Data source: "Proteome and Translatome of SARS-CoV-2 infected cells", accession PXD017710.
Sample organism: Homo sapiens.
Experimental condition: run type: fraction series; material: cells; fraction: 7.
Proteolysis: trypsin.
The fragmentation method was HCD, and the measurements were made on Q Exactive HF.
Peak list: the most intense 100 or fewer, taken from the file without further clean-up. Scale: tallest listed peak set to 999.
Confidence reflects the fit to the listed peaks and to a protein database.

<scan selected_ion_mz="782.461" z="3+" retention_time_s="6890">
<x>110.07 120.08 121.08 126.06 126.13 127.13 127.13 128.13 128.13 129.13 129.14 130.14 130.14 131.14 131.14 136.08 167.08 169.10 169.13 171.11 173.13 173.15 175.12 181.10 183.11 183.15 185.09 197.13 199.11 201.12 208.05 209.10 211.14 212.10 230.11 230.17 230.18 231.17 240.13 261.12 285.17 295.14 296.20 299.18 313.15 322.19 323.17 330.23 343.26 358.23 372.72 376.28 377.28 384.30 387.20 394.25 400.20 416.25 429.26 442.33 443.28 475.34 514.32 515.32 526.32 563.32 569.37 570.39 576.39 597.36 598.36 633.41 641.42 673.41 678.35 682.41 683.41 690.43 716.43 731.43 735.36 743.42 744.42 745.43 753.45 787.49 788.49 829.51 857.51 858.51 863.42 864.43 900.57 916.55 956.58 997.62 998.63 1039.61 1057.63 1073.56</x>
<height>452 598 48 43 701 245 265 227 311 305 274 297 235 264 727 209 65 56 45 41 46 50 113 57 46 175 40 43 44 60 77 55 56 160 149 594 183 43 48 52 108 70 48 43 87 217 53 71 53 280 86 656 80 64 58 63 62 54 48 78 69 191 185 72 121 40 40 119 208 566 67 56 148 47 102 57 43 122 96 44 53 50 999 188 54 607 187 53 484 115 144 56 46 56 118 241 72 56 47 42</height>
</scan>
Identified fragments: y1 at 376.28, y2 at 475.34, y3 at 576.39, y4 at 690.43, y5 at 787.49, y5^2+ at 394.25, y6 at 900.57, y7 at 997.62, b1 at 358.23, b3 at 526.32, b4 at 597.36, b5 at 744.42, b6 at 857.51, b7 at 956.58, b8 at 1057.63, y4-NH3 at 673.41, b8-H2O at 1039.61, a1 at 330.23, a4 at 569.37, a5 at 716.43, a6 at 829.51, int(PA) at 169.10, int(VT-CO) at 173.13, int(VT-H2O) at 183.11, int(PL-CO) at 183.15, int(VT) at 201.12, int(PL) at 211.14, int(PN) at 212.10, int(TQ) at 230.11, int(PAA) at 240.13, int(YP) at 261.12, int(PNT-H2O) at 295.14, int(PNT) at 313.15, int(PAAF) at 387.20, F immonium at 120.08, Y immonium at 136.08, intact tag at 230.17, reporter at 126.13, reporter at 127.13, reporter at 127.13, reporter at 128.13, reporter at 128.13, reporter at 129.13, reporter at 129.14, reporter at 130.14, reporter at 130.14, reporter at 131.14, reporter at 131.14, F immonium 13C at 121.08, intact tag 13C at 231.17, y1 13C at 377.28, b4 13C at 598.36, b5 13C at 745.43, y5 13C at 788.49, b6 13C at 858.51, y7 13C at 998.63
Rank 1: [TMT6plex]-QPAAFIVTQYPLPNTVK[TMT6plex]
Probability: 99%
Other candidates: none
Modifications: a TMT 6/10/11-plex tag on the N-terminus and a TMT 6/10/11-plex tag on K17
Molecular formula: C105[13C]8H179N23[15N]2O28
Monoisotopic mass: 2344.3560 Da
Explained intensity: 77%
Backbone bonds with an ion: 14 of 16
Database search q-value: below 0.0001
Protein's organism: Homo sapiens
Observed mass: 2344.361 Da
Order not shown by the fragments: P2-A3, Q9-Y10